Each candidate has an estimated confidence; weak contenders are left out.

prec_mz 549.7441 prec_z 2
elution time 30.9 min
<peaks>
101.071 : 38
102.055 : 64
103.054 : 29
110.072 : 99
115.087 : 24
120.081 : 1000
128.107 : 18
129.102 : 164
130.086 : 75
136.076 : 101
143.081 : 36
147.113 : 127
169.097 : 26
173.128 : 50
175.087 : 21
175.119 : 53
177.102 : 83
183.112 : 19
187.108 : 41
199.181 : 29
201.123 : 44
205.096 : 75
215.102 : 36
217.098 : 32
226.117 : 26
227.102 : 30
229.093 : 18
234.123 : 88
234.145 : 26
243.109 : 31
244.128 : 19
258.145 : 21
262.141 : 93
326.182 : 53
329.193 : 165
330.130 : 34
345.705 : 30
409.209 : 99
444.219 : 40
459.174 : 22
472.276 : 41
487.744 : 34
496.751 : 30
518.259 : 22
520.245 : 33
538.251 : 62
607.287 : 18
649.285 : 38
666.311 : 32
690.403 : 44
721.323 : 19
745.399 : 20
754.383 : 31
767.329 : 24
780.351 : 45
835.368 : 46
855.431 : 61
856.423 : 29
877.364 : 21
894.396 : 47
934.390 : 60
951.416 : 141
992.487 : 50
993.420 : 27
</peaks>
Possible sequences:
1. FGNNQEFDK (0.99)
Modified residues: none; Precursor mass error: -3.8 ppm; Share of listed intensity explained: 58%; Bond coverage: 8 of 8; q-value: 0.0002; Protein match: Signal recognition particle subunit SRP72 (Srp72, Q5BHY9); Position in protein: 22-30
Annotated peaks:
101.071,Q immonium
102.055,E immonium
120.081,F immonium
129.102,y1-H2O
130.086,y1-NH3
147.113,y1
177.102,a2
205.096,b2
229.093,internal NN
243.109,internal NQ
244.128,y2-H2O
262.141,y2
409.209,y3
520.245,y4-H2O
538.251,y4
649.285,y5-NH3
666.311,y5
780.351,y6
877.364,y7-NH3
894.396,y7
934.390,y8-NH3
951.416,y8

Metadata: Derived from Drosophila melanogaster. Digested with trypsin. Spectra were acquired by HCD fragmentation; the instrument was Q Exactive.